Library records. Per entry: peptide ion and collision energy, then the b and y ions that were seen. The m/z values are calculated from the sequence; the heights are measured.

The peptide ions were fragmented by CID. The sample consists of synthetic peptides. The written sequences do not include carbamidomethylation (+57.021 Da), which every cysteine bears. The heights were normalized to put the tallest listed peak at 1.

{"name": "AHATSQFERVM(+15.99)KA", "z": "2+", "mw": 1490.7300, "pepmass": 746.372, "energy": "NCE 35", "mz_array": [280.140,365.185,381.188,556.282,564.283,596.279,620.355,637.801,642.324,701.848,710.854,872.390,896.466,1024.524,1028.491,1111.556,1127.559,1212.604,1274.595,1283.641], "intensity_array": [0.20,0.07,0.07,0.13,0.13,0.13,0.40,0.47,0.33,1.00,0.80,0.33,0.27,0.13,0.20,0.27,0.33,0.27,0.20,0.47], "ion": ["b3","y3","b4","y9 2+","b10 2+","b6","y5","b11 2+","y11 2+","b12 2+","y12 2+","b8","y7","y8","b9","y9","b10","y10","b11","y11"]}

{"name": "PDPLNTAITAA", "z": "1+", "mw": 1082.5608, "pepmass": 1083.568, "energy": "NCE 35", "mz_array": [423.224,537.267,547.309,638.314,661.352,709.352,774.436,822.436,871.488,923.483,994.520], "intensity_array": [0.06,0.12,0.01,0.16,0.02,0.33,0.06,0.98,0.43,0.57,1.00], "ion": ["b4","b5","y6","b6","y7","b7","y8","b8","y9","b9","b10"]}

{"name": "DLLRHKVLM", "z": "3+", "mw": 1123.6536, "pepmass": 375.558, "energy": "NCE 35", "mz_array": [150.058,229.118,249.655,263.142,314.186,318.185,342.202,362.211,382.232,392.237,431.767,448.779,488.309,490.306,498.303,505.321,627.365,635.362], "intensity_array": [0.12,0.09,0.02,0.05,0.05,0.06,0.03,0.02,0.03,0.07,0.17,1.00,0.48,0.06,0.09,0.04,0.02,0.02], "ion": ["y1","b2","b4 2+","y2","y5 2+","b5 2+","b3","y3","b6 2+","y6 2+","b7 2+","y7 2+","b8 2+","y4","b4","y8 2+","y5","b5"]}

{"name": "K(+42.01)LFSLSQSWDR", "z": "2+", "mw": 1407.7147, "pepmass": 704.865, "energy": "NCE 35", "mz_array": [284.197,290.146,431.265,467.256,476.225,518.297,563.257,631.381,691.316,718.413,778.348,846.472,891.432,933.504,978.464,1119.583,1125.532,1234.610,1238.616], "intensity_array": [0.24,0.06,0.36,0.01,0.13,0.10,0.36,0.20,0.16,0.02,0.85,0.09,0.24,0.06,0.64,0.03,1.00,0.06,0.03], "ion": ["b2","y2","b3","b8 2+","y3","b4","y4","b5","y5","b6","y6","b7","y7","b8","y8","b9","y9","b10","y10"]}

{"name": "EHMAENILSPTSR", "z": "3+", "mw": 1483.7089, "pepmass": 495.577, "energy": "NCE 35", "mz_array": [230.629,262.151,274.145,330.687,356.640,363.199,387.229,413.182,444.251,460.251,469.724,513.240,547.283,598.229,612.290,660.367,712.272,825.356,938.440,1025.472], "intensity_array": [0.14,0.01,0.14,0.19,0.01,0.03,0.02,0.42,0.01,0.44,1.00,0.33,0.78,0.01,0.01,0.36,0.09,0.27,0.06,0.02], "ion": ["y4 2+","y2","y5 2+","y6 2+","b6 2+","y3","y7 2+","b7 2+","y8 2+","y4","b8 2+","b9 2+","y5","b5","b11 2+","y6","b6","b7","b8","b9"]}

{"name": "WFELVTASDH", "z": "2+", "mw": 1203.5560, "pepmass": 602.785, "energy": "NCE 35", "mz_array": [271.104,334.155,358.136,429.173,463.198,530.221,576.282,629.289,675.350,742.373,776.398,847.435,871.416,934.467,1018.484], "intensity_array": [0.03,0.32,0.16,0.24,0.28,0.80,0.28,0.55,0.34,0.45,0.10,0.06,1.00,0.01,0.08], "ion": ["y2","b2","y3","y4","b3","y5","b4","y6","b5","y7","b6","b7","y8","b8","y9"]}

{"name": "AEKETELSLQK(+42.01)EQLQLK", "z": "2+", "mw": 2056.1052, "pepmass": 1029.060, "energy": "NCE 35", "mz_array": [329.182,388.255,458.225,501.340,559.272,565.290,628.864,629.398,685.406,688.315,749.927,758.441,778.894,800.451,801.399,835.436,864.973,888.431,899.465,928.546,956.007,993.541,1001.515,1056.605,1129.573,1169.689,1256.721,1299.679,1369.805,1428.722,1498.848,1556.780,1599.895,1669.864,1728.938,1797.923,1911.007], "intensity_array": [0.01,0.07,0.09,0.12,0.06,0.02,0.03,0.17,0.01,0.16,0.01,0.29,0.02,0.02,0.41,0.03,0.02,0.13,0.10,0.65,0.20,0.07,0.26,0.29,0.19,0.34,1.00,0.18,0.42,0.14,0.16,0.11,0.20,0.16,0.10,0.09,0.03], "ion": ["b3","y3","b4","y4","b5","b10 2+","y10 2+","y5","y11 2+","b6","y12 2+","y6","b13 2+","y13 2+","b7","b14 2+","y14 2+","b8","b15 2+","y7","b16 2+","y16 2+","b9","y8","b10","y9","y10","b11","y11","b12","y12","b13","y13","b14","y14","b15","b16"]}